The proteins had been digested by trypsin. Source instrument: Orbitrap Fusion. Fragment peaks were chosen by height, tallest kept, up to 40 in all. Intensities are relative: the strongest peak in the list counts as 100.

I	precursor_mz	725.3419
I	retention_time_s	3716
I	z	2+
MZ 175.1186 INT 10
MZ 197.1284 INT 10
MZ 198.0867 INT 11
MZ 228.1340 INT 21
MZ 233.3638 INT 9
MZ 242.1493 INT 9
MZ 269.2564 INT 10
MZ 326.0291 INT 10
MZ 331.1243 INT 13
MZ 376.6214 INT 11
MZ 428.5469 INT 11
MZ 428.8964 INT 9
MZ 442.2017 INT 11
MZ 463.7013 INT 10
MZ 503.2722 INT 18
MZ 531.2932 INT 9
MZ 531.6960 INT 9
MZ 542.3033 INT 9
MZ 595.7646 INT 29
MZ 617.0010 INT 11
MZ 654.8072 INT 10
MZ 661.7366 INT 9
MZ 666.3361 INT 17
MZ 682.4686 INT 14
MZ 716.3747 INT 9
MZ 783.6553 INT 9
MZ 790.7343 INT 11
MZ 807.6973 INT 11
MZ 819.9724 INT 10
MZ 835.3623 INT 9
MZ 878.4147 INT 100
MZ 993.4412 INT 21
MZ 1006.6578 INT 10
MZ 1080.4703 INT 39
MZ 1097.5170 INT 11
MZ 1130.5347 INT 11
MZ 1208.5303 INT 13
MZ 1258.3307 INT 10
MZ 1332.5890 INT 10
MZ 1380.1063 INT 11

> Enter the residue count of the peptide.
Its length is 13 residues.

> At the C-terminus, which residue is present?
R, arginine.

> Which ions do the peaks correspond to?
* 175.1186 = y1
* 228.1340 = internal VQ
* 242.1493 = b3
* 331.1243 = internal QSD
* 503.2722 = y4
* 595.7646 = y10-H2O^2
* 666.3361 = y5
* 878.4147 = y7
* 993.4412 = y8
* 1080.4703 = y9
* 1208.5303 = y10

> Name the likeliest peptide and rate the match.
{"AAVQSDPDYAWAR": "confident"}

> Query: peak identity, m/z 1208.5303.
That's y10 at m/z 1208.5303, in other words the last 10 residues (QSDPDYAWAR), charge 1+.